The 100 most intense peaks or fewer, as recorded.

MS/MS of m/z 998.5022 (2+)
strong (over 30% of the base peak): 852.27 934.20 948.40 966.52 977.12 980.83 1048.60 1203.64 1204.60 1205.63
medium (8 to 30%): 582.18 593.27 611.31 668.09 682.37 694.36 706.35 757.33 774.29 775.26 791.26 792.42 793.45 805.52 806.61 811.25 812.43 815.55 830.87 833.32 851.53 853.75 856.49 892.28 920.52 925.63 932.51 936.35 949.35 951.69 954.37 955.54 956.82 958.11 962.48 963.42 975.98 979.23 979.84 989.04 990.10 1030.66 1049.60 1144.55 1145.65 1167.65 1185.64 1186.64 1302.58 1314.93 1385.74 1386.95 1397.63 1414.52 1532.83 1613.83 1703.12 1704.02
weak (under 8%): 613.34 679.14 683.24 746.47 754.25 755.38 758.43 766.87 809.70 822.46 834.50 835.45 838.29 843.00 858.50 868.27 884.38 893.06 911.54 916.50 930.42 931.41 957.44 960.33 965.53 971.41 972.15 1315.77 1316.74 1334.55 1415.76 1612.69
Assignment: YGDKFAEHPVGTGPFVFK
How sure: high
Modifications: none; Theoretical neutral mass: 1994.9890 Da; Mass error: +0.4 ppm; Cleavages seen: 8 of 17; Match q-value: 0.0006; Protein: Peptide/nickel transport system substrate-binding protein (HNR31_003347, A0A7V9Z9G4); Residues: 196-213; Protein's organism: Thermaerobacillus caldiproteolyticus; Precursor neutral mass: 1994.990 Da; Order not fixed by the main ion series: Y1-K4, P9-V10, G11-T12, G13-F17
Assigned peaks: 593.27: b5-H2O+, 611.31: b5+, 682.37: b6+, 694.36: y6+, 766.87: y14++, 793.45: b7-H2O+, 811.25: b7+, 812.43: b7+ iso1, 835.45: y8-NH3+, 852.27: y8+ or b16++, 920.52: a8+, 925.63: b17++, 930.42: b8-H2O+, 948.40: b8+, 949.35: b8+ iso1, 1048.60: y10+, 1049.60: y10+ iso1, 1144.55: b10+, 1145.65: b10+ iso1, 1167.65: y11-H2O+, 1185.64: y11+, 1186.64: y11+ iso1, 1302.58: b12+, 1385.74: y13+, 1532.83: y14+

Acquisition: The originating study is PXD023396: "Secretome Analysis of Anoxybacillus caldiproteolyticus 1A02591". The sample material stems from Thermaerobacillus caldiproteolyticus. Sample conditions: strain: 1A02591; material: culture supernatant (secretome); medium: casein medium (0.3% casein, 0.2% yeast extract, artificial seawater, pH 7.5); time: 12 h growth at 55°C; extract: TCA/acetone precipitated proteins, trypsin digest; genome: JAEILW000000000. Peptides were produced with trypsin as the protease. Instrument: LTQ Orbitrap Elite, CID. Fragment tolerance: 0.5 m/z.